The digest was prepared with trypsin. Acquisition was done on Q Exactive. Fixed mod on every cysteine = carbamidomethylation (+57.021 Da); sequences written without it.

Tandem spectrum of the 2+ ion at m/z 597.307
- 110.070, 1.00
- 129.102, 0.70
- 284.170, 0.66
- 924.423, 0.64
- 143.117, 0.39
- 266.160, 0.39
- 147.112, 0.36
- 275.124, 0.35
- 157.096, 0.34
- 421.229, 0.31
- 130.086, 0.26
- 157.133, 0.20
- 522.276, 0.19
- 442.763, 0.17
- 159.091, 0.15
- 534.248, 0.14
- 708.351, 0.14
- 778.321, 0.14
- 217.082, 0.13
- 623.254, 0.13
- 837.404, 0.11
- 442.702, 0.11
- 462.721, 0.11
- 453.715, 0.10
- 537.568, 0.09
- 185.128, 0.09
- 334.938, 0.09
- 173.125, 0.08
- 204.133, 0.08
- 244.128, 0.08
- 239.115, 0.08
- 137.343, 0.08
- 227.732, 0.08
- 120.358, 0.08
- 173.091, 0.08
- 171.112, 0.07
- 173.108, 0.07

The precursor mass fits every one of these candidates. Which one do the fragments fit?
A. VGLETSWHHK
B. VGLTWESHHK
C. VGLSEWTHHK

C, namely VGLSEWTHHK.

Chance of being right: 90%
Runners-up: VGLTDWTHHK (confidence 10%)
Fragment ions (first sequence): Imm-H 110.070, a2 129.102, y1-NH3 130.086, int. GL-CO 143.117, y1 147.112, b2 157.096, Imm-W 159.091, int. GL 171.112, int. SE 217.082, int. TH 239.115, y2-H2O 266.160, int. HH 275.124, y2 284.170, y3 421.229, y7-H2O 2+ 453.715, y7 2+ 462.721, y4 522.276, y5 708.351, y6 837.404, y7 924.423